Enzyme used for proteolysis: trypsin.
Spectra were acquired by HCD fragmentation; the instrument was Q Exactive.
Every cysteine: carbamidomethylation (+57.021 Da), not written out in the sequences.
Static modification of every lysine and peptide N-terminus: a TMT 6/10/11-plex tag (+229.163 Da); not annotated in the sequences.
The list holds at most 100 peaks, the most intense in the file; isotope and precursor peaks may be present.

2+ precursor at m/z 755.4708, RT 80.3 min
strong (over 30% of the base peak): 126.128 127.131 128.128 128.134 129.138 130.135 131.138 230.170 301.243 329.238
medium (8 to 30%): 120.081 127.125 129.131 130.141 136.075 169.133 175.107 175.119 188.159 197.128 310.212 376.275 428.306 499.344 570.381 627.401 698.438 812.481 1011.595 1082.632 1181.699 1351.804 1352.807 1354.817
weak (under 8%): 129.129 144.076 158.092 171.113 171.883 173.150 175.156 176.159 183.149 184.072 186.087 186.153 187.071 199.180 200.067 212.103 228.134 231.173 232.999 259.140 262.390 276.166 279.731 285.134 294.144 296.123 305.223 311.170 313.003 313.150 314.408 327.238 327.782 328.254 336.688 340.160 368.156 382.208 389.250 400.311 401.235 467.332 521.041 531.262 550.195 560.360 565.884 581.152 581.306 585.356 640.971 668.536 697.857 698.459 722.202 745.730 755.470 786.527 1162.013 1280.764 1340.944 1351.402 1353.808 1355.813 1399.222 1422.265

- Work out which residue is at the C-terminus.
  That is arginine (R).

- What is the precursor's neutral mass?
  Neutral mass = 2 × (m/z − 1.00728) = 1508.927 Da.

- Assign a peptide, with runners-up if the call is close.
  1. VVAAGANPVLITR	confident

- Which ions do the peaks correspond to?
  intact tag = 230.170 | tag reporter = 130.135 | tag reporter = 129.138 | tag reporter = 127.131 | b1 = 329.238 | tag reporter = 131.138 | tag reporter = 128.134 | a1 = 301.243 | tag reporter = 128.128 | tag reporter = 126.128 | b7 = 812.481 | tag reporter = 129.131 | tag reporter = 130.141 | y1 = 175.119 | tag reporter = 127.125 | y12 = 1181.699 | b5 = 627.401 | b3 = 499.344 | b2 = 428.306 | y11 = 1082.632 | b4 = 570.381 | int PVL = 310.212 | b6 = 698.438 | y10 = 1011.595 | y1-NH3 = 158.092 | intact tag isotope = 231.173 | y6 = 698.459 | tag reporter = 129.129 | a2 = 400.311 | int NPV = 311.170 | p++ = 755.470 | y2 = 276.166 | int GANP = 340.160 | y3 = 389.250 | int ANPV = 382.208 | y2-NH3 = 259.140

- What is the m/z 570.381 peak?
  Peak at m/z 570.381, assigned b4: the first 4 residues (VVAA), charge 1+.

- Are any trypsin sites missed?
  None were missed.

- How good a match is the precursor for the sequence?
  The mass error is +1.9 ppm, as the calculated m/z is 755.4694.

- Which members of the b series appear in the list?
  b1, b2, b3, b4, b5, b6 and b7.